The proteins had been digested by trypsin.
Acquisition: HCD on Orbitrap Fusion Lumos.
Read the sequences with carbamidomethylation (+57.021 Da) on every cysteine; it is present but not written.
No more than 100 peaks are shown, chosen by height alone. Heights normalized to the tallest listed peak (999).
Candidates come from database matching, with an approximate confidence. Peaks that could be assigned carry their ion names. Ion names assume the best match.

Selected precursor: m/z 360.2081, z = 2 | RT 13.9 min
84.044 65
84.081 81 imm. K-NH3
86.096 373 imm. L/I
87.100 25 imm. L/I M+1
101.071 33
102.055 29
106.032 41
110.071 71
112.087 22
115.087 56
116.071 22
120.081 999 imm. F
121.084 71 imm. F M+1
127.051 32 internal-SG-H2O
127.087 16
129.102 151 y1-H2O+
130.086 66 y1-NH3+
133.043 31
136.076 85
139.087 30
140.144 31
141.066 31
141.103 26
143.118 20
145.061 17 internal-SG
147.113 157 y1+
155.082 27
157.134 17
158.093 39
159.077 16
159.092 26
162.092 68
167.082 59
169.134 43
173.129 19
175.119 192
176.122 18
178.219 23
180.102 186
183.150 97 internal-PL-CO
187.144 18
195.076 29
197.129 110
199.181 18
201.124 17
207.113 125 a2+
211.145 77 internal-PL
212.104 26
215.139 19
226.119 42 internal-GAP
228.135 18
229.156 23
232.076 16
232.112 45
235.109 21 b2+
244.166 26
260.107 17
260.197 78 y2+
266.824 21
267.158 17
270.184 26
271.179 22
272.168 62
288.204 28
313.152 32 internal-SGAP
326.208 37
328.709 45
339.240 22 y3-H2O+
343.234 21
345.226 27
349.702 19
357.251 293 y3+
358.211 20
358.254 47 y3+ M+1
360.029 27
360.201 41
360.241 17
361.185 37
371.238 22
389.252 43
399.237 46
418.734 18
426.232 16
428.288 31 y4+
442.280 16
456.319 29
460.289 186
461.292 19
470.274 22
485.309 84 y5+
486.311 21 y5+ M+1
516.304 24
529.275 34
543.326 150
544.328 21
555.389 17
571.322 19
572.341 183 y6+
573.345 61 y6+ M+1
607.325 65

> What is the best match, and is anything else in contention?
FSGAPLK (prob. 0.99)